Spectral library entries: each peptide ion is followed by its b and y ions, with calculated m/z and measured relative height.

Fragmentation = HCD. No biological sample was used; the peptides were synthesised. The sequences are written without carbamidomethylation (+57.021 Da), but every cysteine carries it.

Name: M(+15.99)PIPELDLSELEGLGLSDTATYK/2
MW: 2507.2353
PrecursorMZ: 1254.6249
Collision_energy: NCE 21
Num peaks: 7
245.095 10 b2
358.180 50 b3
955.473 20 y9
1076.039 20 y20^2
1125.579 10 y11
1132.581 20 y21^2
1254.629 999 b11

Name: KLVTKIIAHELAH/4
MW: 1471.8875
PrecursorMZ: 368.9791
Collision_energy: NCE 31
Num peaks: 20
156.077 999 y1
227.114 250 y2
242.186 30 b2
303.653 460 y5^2
339.172 350 y6^2
340.198 100 y3
341.255 50 b3
395.714 320 y7^2
411.243 30 y11^3
442.302 90 b4
448.938 50 y12^3
452.256 170 y8^2
469.241 230 y4
516.303 60 y9^2
566.827 90 y10^2
570.397 20 b5
606.299 150 y5
677.337 200 y6
790.421 120 y7
903.505 50 y8

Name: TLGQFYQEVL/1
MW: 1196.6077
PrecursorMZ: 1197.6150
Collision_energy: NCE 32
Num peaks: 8
132.102 105 y1
215.139 999 b2
272.160 221 b3
400.219 976 b4
547.287 558 b5
710.351 244 b6
838.409 151 b7
967.452 221 b8

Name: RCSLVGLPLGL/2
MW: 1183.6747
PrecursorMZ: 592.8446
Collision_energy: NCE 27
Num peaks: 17
132.102 20 y1
189.123 80 y2
302.207 20 y3
337.176 10 b6^2
393.718 120 b7^2
399.260 609 y4
442.245 180 b8^2
498.787 20 b9^2
512.344 10 y5
517.255 20 b4
527.297 30 b10^2
569.366 20 y6
616.324 100 b5
673.345 80 b6
786.429 999 b7
996.566 110 b9
1053.587 50 b10

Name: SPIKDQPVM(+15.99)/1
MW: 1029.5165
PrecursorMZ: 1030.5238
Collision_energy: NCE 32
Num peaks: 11
166.053 60 y1
185.092 150 b2
298.176 220 b3
362.174 310 y3
426.271 170 b4
490.233 60 y4
541.298 350 b5
669.357 999 b6
733.355 160 y6
766.409 80 b7
865.478 180 b8

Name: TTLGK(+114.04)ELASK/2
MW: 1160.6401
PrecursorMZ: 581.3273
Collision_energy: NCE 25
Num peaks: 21
147.113 80 y1
203.103 390 b2
234.145 210 y2
305.182 180 y3
316.187 30 b3
373.208 30 b4
395.227 20 y6^2
418.266 90 y4
423.738 40 y7^2
480.280 999 y8^2
530.803 250 y9^2
547.309 130 y5
615.346 60 b5
744.389 50 b6
789.446 120 y6
846.468 799 y7
857.473 120 b7
928.510 140 b8
959.552 699 y8
1015.542 80 b9
1060.600 30 y9

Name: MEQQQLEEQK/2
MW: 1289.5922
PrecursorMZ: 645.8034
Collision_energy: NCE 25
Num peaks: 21
147.113 350 y1
261.090 959 b2
275.171 350 y2
387.703 40 y6^2
389.149 599 b3
404.214 629 y3
451.733 40 y7^2
515.762 939 y8^2
517.208 320 b4
533.257 999 y4
580.283 200 y9^2
645.266 340 b5
646.341 290 y5
758.350 290 b6
774.399 749 y6
887.393 200 b7
902.458 869 y7
1016.435 110 b8
1030.516 869 y8
1144.494 110 b9
1159.559 240 y9

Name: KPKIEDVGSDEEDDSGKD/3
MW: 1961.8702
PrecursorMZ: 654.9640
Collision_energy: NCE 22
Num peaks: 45
134.045 120 y1
226.155 160 b2
262.140 100 y2
298.692 20 b5^2
319.161 230 y3
354.250 20 b3
356.205 170 b6^2
383.148 30 y7^2
405.740 629 b7^2
406.193 400 y4
434.250 210 b8^2
447.670 80 y8^2
467.334 50 b4
477.766 420 b9^2
505.183 220 y9^2
521.220 270 y5
535.280 999 b10^2
548.699 300 y10^2
577.210 390 y11^2
596.377 90 b5
599.801 959 b11^2
626.744 170 y12^2
636.247 749 y6
664.322 769 b12^2
684.258 40 y13^2
711.404 260 b6
721.836 340 b13^2
748.779 30 y14^2
765.290 819 y7
779.349 450 b14^2
810.472 430 b7
822.865 240 b15^2
851.376 340 b16^2
867.493 250 b8
869.369 90 y16^2
894.332 500 y8
915.424 160 b17^2
917.895 290 y17^2
954.525 140 b9
1009.359 460 y9
1069.552 90 b10
1096.391 240 y10
1153.413 490 y11
1198.595 50 b11
1252.481 40 y12

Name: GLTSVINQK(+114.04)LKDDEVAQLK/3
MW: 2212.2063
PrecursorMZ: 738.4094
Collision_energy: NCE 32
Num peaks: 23
147.113 160 y1
171.113 320 b2
260.197 250 y2
272.160 160 b3
388.255 70 y3
458.261 40 b5
459.293 180 y4
523.280 50 y9^2
558.361 80 y5
687.404 70 y6
700.891 150 y11^2
764.920 120 y12^2
802.430 100 y7
813.446 160 b8
821.942 699 y13^2
878.484 999 y14^2
917.457 260 y8
928.018 310 y15^2
971.534 410 y16^2
1022.058 360 y17^2
1045.552 210 y9
1158.636 150 y10
1400.774 50 y11

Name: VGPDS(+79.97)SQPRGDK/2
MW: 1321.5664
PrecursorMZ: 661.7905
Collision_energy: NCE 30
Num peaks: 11
147.113 150 y1
157.097 90 b2
319.161 70 y3
369.177 230 b4
572.315 679 y5
583.746 969 y10^2
588.738 230 b11^2
612.256 999 y11^2
700.374 100 y6
787.406 280 y7
954.404 280 y8

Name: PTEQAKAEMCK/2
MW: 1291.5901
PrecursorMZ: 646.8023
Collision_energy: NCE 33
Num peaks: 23
147.113 370 y1
199.108 500 b2
307.143 669 y2
328.150 300 b3
419.202 50 y7^2
438.184 470 y3
456.209 250 b4
483.231 130 y8^2
527.246 260 b5
547.752 380 y9^2
567.227 170 y4
598.276 999 y10^2
638.264 879 y5
655.341 160 b6
726.378 150 b7
766.359 569 y6
837.396 759 y7
855.421 270 b8
965.454 390 y8
986.461 190 b9
1094.497 569 y9
1146.492 140 b10
1195.545 400 y10

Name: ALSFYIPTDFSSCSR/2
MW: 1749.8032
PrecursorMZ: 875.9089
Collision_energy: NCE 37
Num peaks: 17
175.119 60 y1
185.128 110 b2
262.151 20 y2
272.160 90 b3
419.229 30 b4
422.182 20 y3
509.214 30 y4
528.724 30 y9^2
582.292 30 b5
596.246 40 y5
743.314 350 y6
858.341 60 y7
959.389 60 y8
1056.442 999 y9
1169.526 160 y10
1332.589 90 y11
1566.689 20 y13

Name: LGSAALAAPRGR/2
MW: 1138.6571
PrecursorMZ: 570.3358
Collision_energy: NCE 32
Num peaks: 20
171.113 210 b2
175.119 559 y1
232.140 220 y2
258.145 340 b3
314.188 120 y6^2
329.182 190 b4
370.730 190 y7^2
400.219 330 b5
406.248 120 y8^2
441.767 220 y9^2
485.294 999 y4
513.794 619 y11^2
556.331 450 y5
584.340 180 b7
627.369 899 y6
740.453 539 y7
811.490 370 y8
882.527 100 y9
908.531 90 b10
965.553 200 b11

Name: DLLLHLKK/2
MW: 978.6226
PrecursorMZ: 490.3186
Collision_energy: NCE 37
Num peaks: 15
147.113 340 y1
229.118 999 b2
263.179 70 y4^2
275.208 320 y2
319.721 60 y5^2
342.202 290 b3
376.263 110 y6^2
388.292 340 y3
432.805 70 y7^2
455.286 40 b4
525.351 559 y4
592.345 170 b5
638.435 579 y5
705.429 50 b6
751.519 529 y6